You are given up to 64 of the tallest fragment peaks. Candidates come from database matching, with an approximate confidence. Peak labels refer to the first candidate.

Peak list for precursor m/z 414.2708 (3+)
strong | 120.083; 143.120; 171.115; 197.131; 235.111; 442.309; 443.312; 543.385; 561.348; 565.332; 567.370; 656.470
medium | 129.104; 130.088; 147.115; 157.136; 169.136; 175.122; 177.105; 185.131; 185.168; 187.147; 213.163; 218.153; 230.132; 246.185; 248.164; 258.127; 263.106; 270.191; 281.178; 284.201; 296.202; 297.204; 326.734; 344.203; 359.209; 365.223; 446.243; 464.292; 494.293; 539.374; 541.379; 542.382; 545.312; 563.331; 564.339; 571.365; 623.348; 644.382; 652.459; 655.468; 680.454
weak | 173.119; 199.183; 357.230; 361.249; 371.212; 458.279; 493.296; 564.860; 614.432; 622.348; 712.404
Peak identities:
147.115 → y1+
218.153 → y2+
365.223 → y3+
464.292 → y4+
561.348 → y5+
281.178 → y5++
357.230 → b3+
567.370 → b5+
680.454 → b6+
129.104 → y1-H2O+
130.088 → y1-NH3+
539.374 → a5+
652.459 → a6+
120.083 → imm(F)
Top candidate: ISRPLIPVFAK (prob. 0.99)
Mods: none; Error: +16.3 ppm; Bonds covered: 7 of 10; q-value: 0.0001; Protein: phosphatidylserine decarboxylase (psd, A0A1D2LQ04); Protein positions: 30-40

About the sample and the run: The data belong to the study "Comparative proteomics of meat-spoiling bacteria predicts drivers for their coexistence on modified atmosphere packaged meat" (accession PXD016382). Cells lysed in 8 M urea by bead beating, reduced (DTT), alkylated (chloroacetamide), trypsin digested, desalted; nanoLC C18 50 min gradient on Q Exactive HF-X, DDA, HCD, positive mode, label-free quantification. Recorded for this sample: material: bacterial cells; medium: meat simulation medium; time: exponential growth phase. The digestion used trypsin. Data were collected with HCD fragmentation on Q Exactive HF-X.